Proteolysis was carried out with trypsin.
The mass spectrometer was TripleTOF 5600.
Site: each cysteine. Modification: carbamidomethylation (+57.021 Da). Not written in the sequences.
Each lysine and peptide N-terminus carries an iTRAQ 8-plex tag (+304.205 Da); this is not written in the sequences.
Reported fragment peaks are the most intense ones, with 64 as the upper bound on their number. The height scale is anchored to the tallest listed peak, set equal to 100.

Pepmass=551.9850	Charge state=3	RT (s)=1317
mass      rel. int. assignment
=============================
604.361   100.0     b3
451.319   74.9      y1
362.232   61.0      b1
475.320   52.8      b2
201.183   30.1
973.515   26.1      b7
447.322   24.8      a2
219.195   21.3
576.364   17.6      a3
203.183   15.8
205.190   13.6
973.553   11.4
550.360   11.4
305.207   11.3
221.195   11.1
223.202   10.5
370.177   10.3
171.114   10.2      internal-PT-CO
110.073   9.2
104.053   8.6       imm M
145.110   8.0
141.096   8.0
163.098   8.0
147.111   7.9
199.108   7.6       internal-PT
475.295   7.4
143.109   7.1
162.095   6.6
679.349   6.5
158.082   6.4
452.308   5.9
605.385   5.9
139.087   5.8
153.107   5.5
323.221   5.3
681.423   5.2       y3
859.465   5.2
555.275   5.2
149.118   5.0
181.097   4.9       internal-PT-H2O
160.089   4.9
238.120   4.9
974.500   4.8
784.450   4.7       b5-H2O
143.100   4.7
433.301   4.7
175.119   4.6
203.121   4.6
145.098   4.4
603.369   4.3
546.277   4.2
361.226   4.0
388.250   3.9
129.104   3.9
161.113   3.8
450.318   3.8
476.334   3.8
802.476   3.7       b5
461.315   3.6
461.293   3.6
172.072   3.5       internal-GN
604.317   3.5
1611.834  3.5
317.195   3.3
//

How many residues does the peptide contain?
10 residues long.

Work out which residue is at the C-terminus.
K (lysine).

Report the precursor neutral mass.
With 1.00728 as the proton mass, (m/z − 1.00728) × 3 = 1652.933 Da.

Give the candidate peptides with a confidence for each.
GIEPTGNMVK 99%

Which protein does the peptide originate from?
Calponin-homology (CH) domain-containing protein (FLNA, A0ABI7VSR4), residues 290 to 299 (other genes whose proteins hold it: 1).

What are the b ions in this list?
b1, b2, b3, b5 and b7.